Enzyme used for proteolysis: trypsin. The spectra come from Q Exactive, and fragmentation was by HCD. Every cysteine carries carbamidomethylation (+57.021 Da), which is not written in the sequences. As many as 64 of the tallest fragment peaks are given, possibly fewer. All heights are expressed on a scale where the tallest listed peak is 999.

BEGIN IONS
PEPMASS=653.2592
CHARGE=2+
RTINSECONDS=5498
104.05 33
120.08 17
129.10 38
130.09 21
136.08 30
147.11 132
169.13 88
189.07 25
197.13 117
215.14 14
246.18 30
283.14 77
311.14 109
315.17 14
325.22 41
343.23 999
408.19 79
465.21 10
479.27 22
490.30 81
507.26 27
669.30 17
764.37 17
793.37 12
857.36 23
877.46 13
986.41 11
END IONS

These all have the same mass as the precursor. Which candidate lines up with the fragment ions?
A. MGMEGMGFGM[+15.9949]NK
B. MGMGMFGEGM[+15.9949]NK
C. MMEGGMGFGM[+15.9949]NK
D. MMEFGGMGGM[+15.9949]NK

A, that is, MGMEGMGFGM[+15.9949]NK. In terms of matched b and y ions, the counts are 7 for A, 5 for B, 5 for C and 3 for D.

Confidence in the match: secure
Ion assignments:
immonium M 104.05
immonium F 120.08
y1-H2O 129.10
y1-NH3 130.09
y1 147.11
b2 189.07
y3 408.19
y4 465.21
y6 669.30
y8-CH4SO 793.37
y8 857.36
y9 986.41